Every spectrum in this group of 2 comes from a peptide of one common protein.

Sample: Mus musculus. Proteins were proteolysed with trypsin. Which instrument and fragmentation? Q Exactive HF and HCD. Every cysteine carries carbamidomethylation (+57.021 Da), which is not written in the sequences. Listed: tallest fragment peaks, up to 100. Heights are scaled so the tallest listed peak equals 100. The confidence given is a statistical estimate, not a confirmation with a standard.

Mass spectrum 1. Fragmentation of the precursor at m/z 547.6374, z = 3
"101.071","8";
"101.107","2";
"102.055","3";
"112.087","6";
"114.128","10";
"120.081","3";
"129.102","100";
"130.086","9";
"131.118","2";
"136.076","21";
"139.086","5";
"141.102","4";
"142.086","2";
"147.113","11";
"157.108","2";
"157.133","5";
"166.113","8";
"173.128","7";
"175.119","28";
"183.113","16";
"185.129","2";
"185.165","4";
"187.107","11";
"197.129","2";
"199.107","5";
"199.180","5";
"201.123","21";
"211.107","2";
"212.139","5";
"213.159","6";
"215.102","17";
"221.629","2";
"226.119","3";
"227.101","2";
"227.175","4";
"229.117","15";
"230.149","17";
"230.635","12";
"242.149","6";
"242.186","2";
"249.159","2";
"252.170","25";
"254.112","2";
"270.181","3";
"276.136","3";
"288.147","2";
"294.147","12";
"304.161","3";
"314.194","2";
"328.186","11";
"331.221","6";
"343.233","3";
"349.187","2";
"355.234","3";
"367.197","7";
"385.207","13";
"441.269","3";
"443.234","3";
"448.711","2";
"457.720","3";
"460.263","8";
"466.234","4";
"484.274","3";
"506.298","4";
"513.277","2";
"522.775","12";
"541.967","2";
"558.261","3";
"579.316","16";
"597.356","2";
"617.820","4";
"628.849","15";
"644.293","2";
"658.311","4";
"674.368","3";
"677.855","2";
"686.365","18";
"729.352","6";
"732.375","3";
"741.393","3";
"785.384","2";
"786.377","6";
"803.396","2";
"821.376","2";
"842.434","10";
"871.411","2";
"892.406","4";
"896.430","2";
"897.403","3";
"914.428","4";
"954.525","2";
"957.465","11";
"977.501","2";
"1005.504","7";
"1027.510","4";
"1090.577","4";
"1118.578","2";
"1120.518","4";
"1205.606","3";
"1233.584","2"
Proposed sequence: (fo)-LKDVLLQVEDERR
Assignment confidence: high, 85%
Annotated peaks:
ion	m/z
Q immonium	101.071
K immonium	101.107
E immonium	102.055
R-NH3 immonium	112.087
b1	142.086
y1-H2O	157.108
y2²⁺	166.113
y1	175.119
y3-H2O²⁺	221.629
y3²⁺	230.635
a2	242.186
b2-H2O	252.170
b2	270.181
y4²⁺	288.147
y2-NH3	314.194
internal DVL	328.186
y2	331.221
internal LLQ	355.234
b3-H2O	367.197
b3	385.207
internal DVLL	441.269
y3-NH3	443.234
y7-NH3²⁺	457.720
y3	460.263
y7²⁺	466.234
b4	484.274
y8²⁺	522.775
parent-NH3³⁺	541.967
y4-NH3	558.261
y9²⁺	579.316
b5	597.356
y10²⁺	628.849
y11-NH3²⁺	677.855
y11²⁺	686.365
y6-H2O	785.384
y6-NH3	786.377
y6	803.396
y7-NH3	914.428
y8-NH3	1027.510

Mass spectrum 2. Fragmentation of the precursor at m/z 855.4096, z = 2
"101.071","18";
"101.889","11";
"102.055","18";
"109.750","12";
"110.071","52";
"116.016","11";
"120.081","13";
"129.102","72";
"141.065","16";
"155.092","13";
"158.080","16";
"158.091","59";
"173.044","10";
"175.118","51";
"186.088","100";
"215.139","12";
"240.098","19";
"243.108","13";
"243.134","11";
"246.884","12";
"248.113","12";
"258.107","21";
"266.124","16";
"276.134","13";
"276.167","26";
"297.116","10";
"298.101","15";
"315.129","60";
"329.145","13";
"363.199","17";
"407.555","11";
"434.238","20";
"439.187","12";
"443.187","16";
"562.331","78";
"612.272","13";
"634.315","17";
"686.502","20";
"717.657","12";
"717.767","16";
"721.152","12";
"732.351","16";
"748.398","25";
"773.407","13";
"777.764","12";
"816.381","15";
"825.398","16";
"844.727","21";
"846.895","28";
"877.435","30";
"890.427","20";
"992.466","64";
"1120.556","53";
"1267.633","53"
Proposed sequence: NAEQFKDQ(deam)ADKASTR
Assignment confidence: very high, 99%
Annotated peaks:
ion	m/z
Q immonium	101.071
E immonium	102.055
F immonium	120.081
a2	158.091
y1	175.118
b2	186.088
internal EQ-H2O	240.098
internal EQ	258.107
internal QF	276.134
y2	276.167
b3-H2O	297.116
b3-NH3	298.101
b3	315.129
internal AEQ	329.145
y3	363.199
y4	434.238
b4	443.187
y5	562.331
y11²⁺	634.315
y7	748.398
parent-NH3²⁺	846.895
y8	877.435
y9	992.466
y10	1120.556
y11	1267.633

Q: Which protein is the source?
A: Myosin-9 (Myh9, Q8VDD5).